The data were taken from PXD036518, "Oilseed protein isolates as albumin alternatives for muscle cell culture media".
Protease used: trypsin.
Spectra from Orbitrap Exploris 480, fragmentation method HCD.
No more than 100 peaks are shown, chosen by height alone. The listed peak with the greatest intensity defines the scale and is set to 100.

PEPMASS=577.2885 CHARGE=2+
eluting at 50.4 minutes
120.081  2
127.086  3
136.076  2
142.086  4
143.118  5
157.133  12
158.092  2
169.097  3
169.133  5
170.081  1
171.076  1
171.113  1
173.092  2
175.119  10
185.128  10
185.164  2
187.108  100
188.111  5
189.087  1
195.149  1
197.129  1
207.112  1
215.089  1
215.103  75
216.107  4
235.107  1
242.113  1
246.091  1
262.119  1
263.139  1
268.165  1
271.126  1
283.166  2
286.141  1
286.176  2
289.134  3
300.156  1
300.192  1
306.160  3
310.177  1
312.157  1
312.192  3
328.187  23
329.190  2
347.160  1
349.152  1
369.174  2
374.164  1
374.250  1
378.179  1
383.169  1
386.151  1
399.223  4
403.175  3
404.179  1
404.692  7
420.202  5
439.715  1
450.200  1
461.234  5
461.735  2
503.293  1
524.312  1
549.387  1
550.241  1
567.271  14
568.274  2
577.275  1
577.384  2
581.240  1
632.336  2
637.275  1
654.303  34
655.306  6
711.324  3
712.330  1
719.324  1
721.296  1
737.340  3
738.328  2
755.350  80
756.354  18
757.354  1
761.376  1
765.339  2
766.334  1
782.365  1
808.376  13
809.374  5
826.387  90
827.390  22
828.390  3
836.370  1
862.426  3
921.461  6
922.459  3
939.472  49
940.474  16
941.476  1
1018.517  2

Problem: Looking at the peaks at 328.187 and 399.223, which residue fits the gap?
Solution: The residue matching the gap of 71.036 is alanine (A), residue mass 71.037.

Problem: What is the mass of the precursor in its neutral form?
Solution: 1152.562 Da, the result of (m/z minus 1.00728) times 2.

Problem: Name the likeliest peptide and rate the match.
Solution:
#1 DVLATSFNMR | firm

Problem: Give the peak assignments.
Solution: 120.081 imm(F), 157.133 internal LA-CO, 158.092 y1-NH3, 171.076 internal TS-H2O, 173.092 internal AT, 175.119 y1, 185.128 internal LA, 187.108 a2, 188.111 a2 M+1, 189.087 internal TS, 207.112 internal SF-CO, 215.103 b2, 216.107 b2 M+1, 235.107 internal SF, 246.091 internal NM, 262.119 internal FN, 268.165 internal LAT-H2O, 286.176 internal LAT, 289.134 y2-NH3, 300.192 a3, 306.160 y2, 310.177 b3-H2O, 328.187 b3, 329.190 b3 M+1, 349.152 internal SFN, 369.174 y6-H2O²⁺, 378.179 y6²⁺, 399.223 b4, 403.175 y3-NH3, 404.179 y3-NH3 M+1, 404.692 y7-H2O²⁺, 420.202 y3, 450.200 internal TSFN, 461.234 y8-H2O²⁺, 461.735 y8-H2O²⁺ M+1, 550.241 y4-NH3, 567.271 y4, 568.274 y4 M+1, 637.275 y5-NH3, 654.303 y5, 655.306 y5 M+1, 737.340 y6-H2O, 738.328 y6-NH3, 755.350 y6, 756.354 y6 M+1, 757.354 y6 M+2, 808.376 y7-H2O, 809.374 y7-H2O M+1, 826.387 y7, 827.390 y7 M+1, 828.390 y7 M+2, 921.461 y8-H2O, 922.459 y8-H2O M+1, 939.472 y8, 940.474 y8 M+1, 941.476 y8 M+2